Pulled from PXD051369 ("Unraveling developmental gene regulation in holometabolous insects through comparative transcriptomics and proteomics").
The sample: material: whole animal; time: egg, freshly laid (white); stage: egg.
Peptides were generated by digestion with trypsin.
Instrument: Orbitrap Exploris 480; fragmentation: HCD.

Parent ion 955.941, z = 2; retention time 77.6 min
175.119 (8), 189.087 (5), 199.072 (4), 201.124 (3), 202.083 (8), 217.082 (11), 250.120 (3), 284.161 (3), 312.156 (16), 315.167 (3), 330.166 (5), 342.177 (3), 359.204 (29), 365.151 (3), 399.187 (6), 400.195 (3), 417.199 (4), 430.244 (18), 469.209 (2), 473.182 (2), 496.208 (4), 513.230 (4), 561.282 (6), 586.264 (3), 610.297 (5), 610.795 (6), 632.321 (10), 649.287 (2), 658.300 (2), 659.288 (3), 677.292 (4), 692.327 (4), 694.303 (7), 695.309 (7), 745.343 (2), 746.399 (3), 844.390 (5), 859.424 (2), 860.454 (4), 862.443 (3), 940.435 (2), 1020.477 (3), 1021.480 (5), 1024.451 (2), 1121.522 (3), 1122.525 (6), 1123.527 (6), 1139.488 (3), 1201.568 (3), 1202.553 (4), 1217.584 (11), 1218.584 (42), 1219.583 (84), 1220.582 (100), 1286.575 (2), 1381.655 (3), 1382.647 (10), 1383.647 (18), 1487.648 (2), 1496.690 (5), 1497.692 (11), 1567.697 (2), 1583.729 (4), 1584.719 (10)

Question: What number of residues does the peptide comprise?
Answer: The peptide is 17 residues long.

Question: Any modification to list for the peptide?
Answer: Yes, report carbamidomethylation on C9.

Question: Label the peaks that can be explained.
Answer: [(175.119, "y1"), (359.204, "y3"), (430.244, "y4"), (561.282, "y5"), (632.321, "y6"), (1217.584, "y11"), (217.082, "b2"), (330.166, "b3"), (417.199, "b4"), (694.303, "b6"), (342.177, "y3-NH3"), (199.072, "b2-H2O"), (312.156, "b3-H2O"), (399.187, "b4-H2O"), (513.230, "b5-H2O"), (189.087, "a2"), (315.167, "LSN internal"), (473.182, "PTC[Carbamidomethyl]N internal"), (586.264, "PTC[Carbamidomethyl]NI internal")]

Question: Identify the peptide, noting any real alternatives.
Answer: DTLSNYPTC[Carbamidomethyl]NIAMAPSR - 99%